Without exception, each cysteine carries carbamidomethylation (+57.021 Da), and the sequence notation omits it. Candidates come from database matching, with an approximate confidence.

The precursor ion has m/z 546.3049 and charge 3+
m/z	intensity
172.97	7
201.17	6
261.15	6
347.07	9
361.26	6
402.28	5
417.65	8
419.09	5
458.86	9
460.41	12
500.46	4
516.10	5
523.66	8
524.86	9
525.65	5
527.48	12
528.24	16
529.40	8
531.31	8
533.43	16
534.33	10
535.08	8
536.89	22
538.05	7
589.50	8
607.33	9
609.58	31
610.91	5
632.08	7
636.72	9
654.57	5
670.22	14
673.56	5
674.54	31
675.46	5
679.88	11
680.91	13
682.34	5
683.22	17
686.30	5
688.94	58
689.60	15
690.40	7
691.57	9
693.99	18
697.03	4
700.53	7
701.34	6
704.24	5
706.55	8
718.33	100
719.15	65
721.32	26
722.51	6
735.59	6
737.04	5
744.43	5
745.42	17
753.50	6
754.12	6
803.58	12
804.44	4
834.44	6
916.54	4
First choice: FLDKAVELNM[+15.9949]ISLK
Chance of being right: 99%
PTMs: oxidation on M10; Precursor mass error: +1.4 ppm; Backbone bonds with an ion: 9 of 13; Organism: Mus musculus; Order not fixed by the main ion series: D3-V6, L13-K14
Peak assignments: 688.94 (y12^2), 674.54 (b6), 721.32 (y6), 745.42 (y13^2), 689.60 (b12^2), 460.41 (y4), 803.58 (b7), 347.07 (y3), 607.33 (y5), 458.86 (b8^2), 417.65 (y7^2), 589.50 (b10^2), 261.15 (b2), 722.51 (y6 iso1), 834.44 (y7), 402.28 (b7^2), 675.46 (b6 iso1), 916.54 (b8), 804.44 (b7 iso1)

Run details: The sample derives from Mus musculus. Sample details: run type: fraction series; material: bone marrow-derived macrophage conditioned medium; medium: serum-free medium; time: 24 hours culture; extract: SDS-PAGE gel slices, in-gel trypsin digest. The digest was prepared with trypsin. Measured on LTQ Orbitrap. Expect fragment mass errors of up to 0.5 m/z.